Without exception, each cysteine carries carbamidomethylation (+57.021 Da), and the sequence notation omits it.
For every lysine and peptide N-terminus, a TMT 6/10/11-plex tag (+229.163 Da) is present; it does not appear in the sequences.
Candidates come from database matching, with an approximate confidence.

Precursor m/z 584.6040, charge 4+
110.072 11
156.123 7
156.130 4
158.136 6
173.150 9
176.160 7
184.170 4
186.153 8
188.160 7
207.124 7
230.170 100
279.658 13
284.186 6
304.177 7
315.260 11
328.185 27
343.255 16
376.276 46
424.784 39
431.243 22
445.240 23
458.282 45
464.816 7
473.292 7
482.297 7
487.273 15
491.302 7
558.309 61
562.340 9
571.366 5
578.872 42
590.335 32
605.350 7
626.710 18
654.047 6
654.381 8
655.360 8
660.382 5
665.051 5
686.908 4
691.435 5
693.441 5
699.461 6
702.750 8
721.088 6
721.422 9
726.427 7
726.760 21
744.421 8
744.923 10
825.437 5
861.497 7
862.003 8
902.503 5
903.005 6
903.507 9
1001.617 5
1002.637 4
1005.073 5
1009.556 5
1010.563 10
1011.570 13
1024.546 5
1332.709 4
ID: LDIKLDSEDKDK - near certain
PTMs: only the fixed ones | Chemical formula: C92[13C]16H183N19[15N]4O32 | Calculated monoisotopic mass: 2334.3818 Da | Precursor mass error: +2.2 ppm | Explained intensity: 50% | Protein: Elongation factor 2 (Eef2, P58252) | Precursor neutral mass: 2334.387 Da
Annotated peaks:
* 230.170 = whole tag
* 315.260 = a1
* 343.255 = b1
* 376.276 = y1
* 424.784 = y3 2+
* 458.282 = b2
* 464.816 = b4 2+
* 473.292 = y2-H2O
* 482.297 = y4 2+
* 491.302 = y2
* 571.366 = b3
* 578.872 = b6 2+
* 590.335 = y6 2+
* 626.710 = y10 3+
* 654.047 = b11 3+
* 654.381 = b11 3+ iso1
* 665.051 = y11 3+
* 686.908 = b8 2+
* 699.461 = int(DIKL)
* 744.421 = b9 2+
* 744.923 = b9 2+ iso1

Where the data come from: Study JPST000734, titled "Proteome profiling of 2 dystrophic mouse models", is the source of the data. This sample is of Mus musculus origin. The sample: strain: C57BL/6 background; material: tibialis anterior muscle; health: mixed: healthy and Duchenne muscular dystrophy models; multiplexed genotypes: wild type, mdx, mdx52 (3 mice each); fraction: IEF fraction 45. The protease used was trypsin. Run on Q Exactive, fragmented with HCD.